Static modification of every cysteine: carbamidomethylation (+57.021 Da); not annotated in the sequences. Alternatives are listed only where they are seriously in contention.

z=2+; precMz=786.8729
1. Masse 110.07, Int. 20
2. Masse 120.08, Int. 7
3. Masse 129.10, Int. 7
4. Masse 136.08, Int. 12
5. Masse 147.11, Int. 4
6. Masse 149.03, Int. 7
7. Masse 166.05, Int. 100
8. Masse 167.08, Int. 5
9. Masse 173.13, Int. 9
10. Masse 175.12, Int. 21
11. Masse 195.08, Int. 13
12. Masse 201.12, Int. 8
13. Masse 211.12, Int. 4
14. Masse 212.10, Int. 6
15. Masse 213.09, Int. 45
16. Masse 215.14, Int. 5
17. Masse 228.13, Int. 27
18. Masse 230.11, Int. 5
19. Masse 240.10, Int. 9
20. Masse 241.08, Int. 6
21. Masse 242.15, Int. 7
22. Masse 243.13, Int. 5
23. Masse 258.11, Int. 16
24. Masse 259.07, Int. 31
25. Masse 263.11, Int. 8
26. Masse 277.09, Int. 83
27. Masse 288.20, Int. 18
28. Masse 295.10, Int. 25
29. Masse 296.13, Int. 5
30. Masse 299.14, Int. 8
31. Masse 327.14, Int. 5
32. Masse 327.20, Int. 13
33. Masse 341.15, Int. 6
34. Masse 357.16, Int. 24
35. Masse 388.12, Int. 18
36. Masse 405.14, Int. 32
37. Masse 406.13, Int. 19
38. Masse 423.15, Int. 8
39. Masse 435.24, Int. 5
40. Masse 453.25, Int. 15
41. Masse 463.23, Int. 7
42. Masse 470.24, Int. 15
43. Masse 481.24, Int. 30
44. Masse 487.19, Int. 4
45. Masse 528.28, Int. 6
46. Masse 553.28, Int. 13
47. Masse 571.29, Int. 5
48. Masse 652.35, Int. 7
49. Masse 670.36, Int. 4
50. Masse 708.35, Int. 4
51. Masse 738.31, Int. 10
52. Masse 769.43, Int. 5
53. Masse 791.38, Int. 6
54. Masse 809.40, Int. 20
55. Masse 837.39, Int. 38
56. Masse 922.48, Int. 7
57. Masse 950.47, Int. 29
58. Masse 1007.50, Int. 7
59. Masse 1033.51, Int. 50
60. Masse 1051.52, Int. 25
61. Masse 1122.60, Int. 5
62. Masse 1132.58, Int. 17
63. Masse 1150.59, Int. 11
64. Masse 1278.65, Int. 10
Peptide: LETHPCVITVQEM[+15.9949] (near certain)
Modified residues: oxidation on M13
Monoisotopic mass: 1571.7324 Da
Mass error: -0.7 ppm
Specificity: one end was not made by the enzyme
Peaks accounted for: y(1) = 166.05, y(2)-H2O = 277.09, b(9)-H2O = 1033.51, b(7) = 837.39, y(3)-H2O = 405.14, b(4) = 481.24, b(8) = 950.47, int VQ = 228.13, y(2) = 295.10, b(9) = 1051.52, int PCV = 357.16, a(7) = 809.40, H immonium = 110.07, y(3)-NH3 = 406.13, b(10)-H2O = 1132.58, int QE = 258.11, int PCVI = 470.24, a(4) = 453.25, b(10) = 1150.59, b(11) = 1278.65, int QE-H2O = 240.10, int TV-CO = 173.13, int TV = 201.12, y(3) = 423.15, a(8) = 922.48, b(4)-H2O = 463.23, int PCVIT = 571.29, b(2) = 243.13, a(2) = 215.14, int QE-CO = 230.11, a(10) = 1122.60, int PCVITV = 670.36

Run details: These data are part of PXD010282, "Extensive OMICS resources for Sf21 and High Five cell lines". The study's record names Spodoptera frugiperda and Trichoplusia ni. The sample: strain: Sf21; material: cells; extract: tryptic peptides, high pH reversed-phase prefractionated; method: MaxQuant Andromeda peak list, HCD FTMS. Protease: trypsin. The peak lists were processed by MaxQuant, which moves fragments of known charge to their 1+ m/z.